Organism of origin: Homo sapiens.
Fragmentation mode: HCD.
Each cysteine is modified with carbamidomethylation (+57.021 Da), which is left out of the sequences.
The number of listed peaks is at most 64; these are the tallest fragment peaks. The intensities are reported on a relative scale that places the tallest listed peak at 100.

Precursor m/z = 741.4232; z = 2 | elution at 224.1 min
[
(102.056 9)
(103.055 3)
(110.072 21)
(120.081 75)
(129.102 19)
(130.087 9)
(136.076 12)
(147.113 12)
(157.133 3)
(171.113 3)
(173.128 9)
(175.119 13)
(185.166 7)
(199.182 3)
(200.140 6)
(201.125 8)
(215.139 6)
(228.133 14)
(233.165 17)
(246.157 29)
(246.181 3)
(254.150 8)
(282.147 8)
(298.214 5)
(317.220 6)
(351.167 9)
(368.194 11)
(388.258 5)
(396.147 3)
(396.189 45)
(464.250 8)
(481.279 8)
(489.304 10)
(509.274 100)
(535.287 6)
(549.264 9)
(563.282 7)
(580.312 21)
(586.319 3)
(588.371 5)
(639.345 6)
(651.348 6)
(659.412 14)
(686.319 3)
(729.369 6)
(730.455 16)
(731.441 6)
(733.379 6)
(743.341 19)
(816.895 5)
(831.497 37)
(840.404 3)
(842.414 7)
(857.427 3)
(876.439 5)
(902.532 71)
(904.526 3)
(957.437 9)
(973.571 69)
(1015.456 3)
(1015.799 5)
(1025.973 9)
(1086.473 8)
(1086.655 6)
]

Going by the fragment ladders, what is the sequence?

Charge 2+ and m/z 741.4232 put the neutral mass of the precursor at 1480.832 Da.

y ladder (C-terminus first), start = water + proton (19.018):
y1 147.113: +128.095 = K
y2 246.181: +99.068 = V
y3 317.220: +71.039 = A
y4 388.258: +71.038 = A
y5 489.304: +101.046 = T
y6 588.371: +99.067 = V
y7 659.412: +71.041 = A
y8 730.455: +71.043 = A
y9 831.497: +101.042 = T
y10 902.532: +71.035 = A
y11 973.571: +71.039 = A
y12 1086.655: +113.084 = L/I
MH+ minus the last y ion: 395.18 = a gap (residues unknown)

Series: b; read from: N-terminus; start: a proton (1.007):
b 282.147: +281.140 = a gap (residues unknown)
b 396.189: +114.042 = N
b 509.274: +113.085 = L/I
b 580.312: +71.038 = A
b 651.348: +71.036 = A

Partial sequence: <281.140>NLAATAAVTAAVK. Mass does not tell L from I, so L stands for either.

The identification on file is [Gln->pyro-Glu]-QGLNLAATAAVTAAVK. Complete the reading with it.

[Gln->pyro-Glu]-QGL accounts for the 281.140 gap (calc. 281.138).
Whole peptide: calculated 1480.825 Da, measured 1480.832.

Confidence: confident, 99%
Assignments: {"y1-H2O": 129.10, "y1-NH3": 130.09, "y1": 147.11, "internal GL": 171.11, "internal VT-CO": 173.13, "internal LN-CO": 200.14, "internal VT": 201.13, "internal LN": 228.13, "y2": 246.18, "a3": 254.15, "b3": 282.15, "y3": 317.22, "a4": 368.19, "y4": 388.26, "b4": 396.19, "a5": 481.28, "y5": 489.30, "b5": 509.27, "b6-NH3": 563.28, "b6": 580.31, "y6": 588.37, "b7": 651.35, "y7": 659.41, "y8": 730.46, "y9": 831.50, "y10": 902.53, "y11": 973.57, "y12": 1086.66}